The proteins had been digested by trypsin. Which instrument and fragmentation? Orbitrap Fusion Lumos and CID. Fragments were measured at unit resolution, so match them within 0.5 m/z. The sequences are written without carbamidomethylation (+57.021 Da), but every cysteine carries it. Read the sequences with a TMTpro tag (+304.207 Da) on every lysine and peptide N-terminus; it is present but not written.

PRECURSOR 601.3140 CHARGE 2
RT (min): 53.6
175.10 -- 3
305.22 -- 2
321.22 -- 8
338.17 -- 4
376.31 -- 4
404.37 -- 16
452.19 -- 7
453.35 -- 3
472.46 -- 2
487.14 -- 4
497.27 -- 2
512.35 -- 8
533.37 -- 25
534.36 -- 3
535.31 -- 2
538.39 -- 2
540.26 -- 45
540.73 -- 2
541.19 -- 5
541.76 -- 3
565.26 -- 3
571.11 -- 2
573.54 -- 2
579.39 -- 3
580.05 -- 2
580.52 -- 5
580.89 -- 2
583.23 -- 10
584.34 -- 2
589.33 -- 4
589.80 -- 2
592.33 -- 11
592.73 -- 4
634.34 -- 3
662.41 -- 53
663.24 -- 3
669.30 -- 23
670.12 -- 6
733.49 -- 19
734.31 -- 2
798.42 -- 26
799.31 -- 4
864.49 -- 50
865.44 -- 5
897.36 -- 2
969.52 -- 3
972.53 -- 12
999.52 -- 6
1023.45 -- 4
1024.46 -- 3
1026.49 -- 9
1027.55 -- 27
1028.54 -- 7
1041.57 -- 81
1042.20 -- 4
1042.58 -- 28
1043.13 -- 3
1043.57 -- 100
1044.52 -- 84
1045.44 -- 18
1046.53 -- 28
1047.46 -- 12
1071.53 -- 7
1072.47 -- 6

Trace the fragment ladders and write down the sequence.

The precursor ion at m/z 601.3140 carries charge 2+, so its neutral mass is 1200.613 Da.

y ladder (C-terminus first), start = water + proton (19.018):
y1 175.10: +156.08 = R
y2 338.17: +163.07 = Y
y4 540.26: +202.09 = possibly A + M, or D + S, or T + T
y5 669.30: +129.04 = E
y6 798.42: +129.12 = E
From: last y ion; to: whole peptide (MH+); difference: 403.20 = V with the terminal +304.21

b series, reading in from the N-terminus, initial value a proton (1.007):
b1 404.37: +403.36 = V with the terminal +304.21
b2 533.37: +129.00 = E
b3 662.41: +129.04 = E
b4 733.49: +71.08 = A
b5 864.49: +131.00 = M
b6 1027.55: +163.06 = Y
Step from the last b ion to MH+ less water: 156.06 = R

For the matched peptide, VEEAMYR, the calculated mass is 1200.613 Da.

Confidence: 99%
Labelled peaks:
175.10 → y1
321.22 → y2-NH3
338.17 → y2
376.31 → a1
404.37 → b1
452.19 → y3-NH3
453.35 → y3-NH3 M+1
533.37 → b2
534.36 → b2 M+1
540.26 → y4
592.33 → parent-H2O^2
634.34 → a3
662.41 → b3
663.24 → b3 M+1
669.30 → y5
670.12 → y5 M+1
733.49 → b4
734.31 → b4 M+1
798.42 → y6
799.31 → y6 M+1
864.49 → b5
865.44 → b5 M+1
999.52 → a6
1027.55 → b6
1028.54 → b6 M+1